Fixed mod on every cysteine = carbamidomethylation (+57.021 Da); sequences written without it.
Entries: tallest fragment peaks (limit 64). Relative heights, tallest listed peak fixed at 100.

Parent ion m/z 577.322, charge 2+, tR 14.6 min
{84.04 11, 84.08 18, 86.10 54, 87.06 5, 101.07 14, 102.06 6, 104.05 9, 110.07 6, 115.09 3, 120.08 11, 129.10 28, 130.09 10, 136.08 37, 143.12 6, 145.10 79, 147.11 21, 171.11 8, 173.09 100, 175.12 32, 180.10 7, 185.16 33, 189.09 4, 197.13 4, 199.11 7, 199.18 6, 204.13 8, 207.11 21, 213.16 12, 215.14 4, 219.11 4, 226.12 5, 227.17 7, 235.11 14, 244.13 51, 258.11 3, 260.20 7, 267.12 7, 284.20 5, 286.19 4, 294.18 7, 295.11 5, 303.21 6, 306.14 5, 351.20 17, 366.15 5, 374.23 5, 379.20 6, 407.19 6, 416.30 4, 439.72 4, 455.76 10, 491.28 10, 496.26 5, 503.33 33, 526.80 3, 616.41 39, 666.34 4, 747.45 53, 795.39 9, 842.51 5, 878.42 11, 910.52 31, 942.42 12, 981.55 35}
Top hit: TAAYMISIKR, very strong, 99%
Modifications: none | Molecular formula: C51H88N14O14S | Cleavages seen: 9 of 9 | Protein match: Glutamate dehydrogenase (COPRO5265_0158, B5Y6Y1) | Location: 396-405 | Organism: Coprothermobacter proteolyticus
Fragment assignments:
* 175.12 = y1+
* 303.21 = y2+
* 416.30 = y3+
* 503.33 = y4+
* 616.41 = y5+
* 747.45 = y6+
* 374.23 = y6++
* 910.52 = y7+
* 455.76 = y7++
* 981.55 = y8+
* 491.28 = y8++
* 526.80 = y9++
* 173.09 = b2+
* 244.13 = b3+
* 407.19 = b4+
* 286.19 = y2-NH3+
* 226.12 = b3-H2O+
* 145.10 = a2+
* 379.20 = a4+
* 207.11 = internal-AY-CO
* 235.11 = internal-AY
* 267.12 = internal-YM-CO
* 295.11 = internal-YM
* 306.14 = internal-AAY
* 366.15 = internal-AYM
* 84.08 = immonium K-NH3
* 86.10 = immonium L/I
* 104.05 = immonium M
* 136.08 = immonium Y

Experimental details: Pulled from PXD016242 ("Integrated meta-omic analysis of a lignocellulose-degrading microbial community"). Conditions of this sample: organism: SEM1b microbial consortium (Ruminiclostridium thermocellum, Coprothermobacter proteolyticus, Methanothermobacter thermautotrophicus and others); material: cells from culture; medium: spruce cellulose medium; time: 18 h. Digestion enzyme: trypsin. Tandem mass spectra were obtained on Q Exactive by means of HCD fragmentation.